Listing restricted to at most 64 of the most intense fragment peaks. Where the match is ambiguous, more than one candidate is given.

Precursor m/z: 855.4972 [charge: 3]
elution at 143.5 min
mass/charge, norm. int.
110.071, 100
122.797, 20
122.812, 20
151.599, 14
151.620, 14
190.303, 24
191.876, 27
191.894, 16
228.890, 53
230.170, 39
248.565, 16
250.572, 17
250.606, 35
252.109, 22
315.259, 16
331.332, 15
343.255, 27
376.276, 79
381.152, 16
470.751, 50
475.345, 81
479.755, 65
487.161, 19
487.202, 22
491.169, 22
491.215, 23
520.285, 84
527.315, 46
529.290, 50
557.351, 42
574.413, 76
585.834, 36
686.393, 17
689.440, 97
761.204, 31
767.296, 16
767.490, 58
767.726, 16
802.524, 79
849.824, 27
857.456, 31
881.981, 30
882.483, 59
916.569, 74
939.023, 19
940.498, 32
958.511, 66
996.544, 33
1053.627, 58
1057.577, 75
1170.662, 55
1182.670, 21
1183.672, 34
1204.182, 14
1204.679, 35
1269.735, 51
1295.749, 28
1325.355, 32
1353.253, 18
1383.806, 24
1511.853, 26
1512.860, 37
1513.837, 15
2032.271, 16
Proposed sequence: (tmt)-LVDEGNTVLVIEHNLDVVK(tmt) (high)
Modified residues: a TMT 6/10/11-plex tag on the N-terminus and a TMT 6/10/11-plex tag on K19 | Molecular formula: C109[13C]8H196N26[15N]2O35 | Calculated mass: 2563.4627 Da | Matched intensity: 58% | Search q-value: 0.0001 | Protein match: UvrABC system protein A (uvrA, A0AAX0K4M9) | Species: Lacticaseibacillus rhamnosus | Precursor neutral mass: 2563.470 Da
Peak identities: 110.071 is imm(H) | 230.170 is whole tag | 252.109 is internal HN | 315.259 is a1 | 343.255 is b1 | 376.276 is y1 | 381.152 is internal EHN | 475.345 is y2 | 527.315 is y7 2+ | 557.351 is b3 | 574.413 is y3 | 686.393 is b4 | 689.440 is y4 | 802.524 is y5 | 849.824 is prec-NH3 3+ | 857.456 is b6 | 881.981 is b14 2+ | 882.483 is b14 2+ M+1 | 916.569 is y6 | 940.498 is b7-H2O | 958.511 is b7 | 1053.627 is y7 | 1057.577 is b8 | 1170.662 is b9 | 1182.670 is y8 | 1269.735 is b10 | 1295.749 is y9 | 1511.853 is b12 | 1512.860 is b12 M+1

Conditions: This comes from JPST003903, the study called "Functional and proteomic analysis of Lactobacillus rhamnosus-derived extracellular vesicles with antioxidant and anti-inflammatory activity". Sample: Lacticaseibacillus rhamnosus. Conditions of this sample: strain: BS-Pro-8 (KCTC 15876BP); material: bacterial vesicles (extracellular vesicles and cell-derived vesicles, pooled); method: TMT 6-plex, nano-LC C18, Orbitrap Exploris 480; tmt channels: extracellular vesicles and cell-derived vesicles. The digestion used trypsin. Precursor fragmentation: HCD.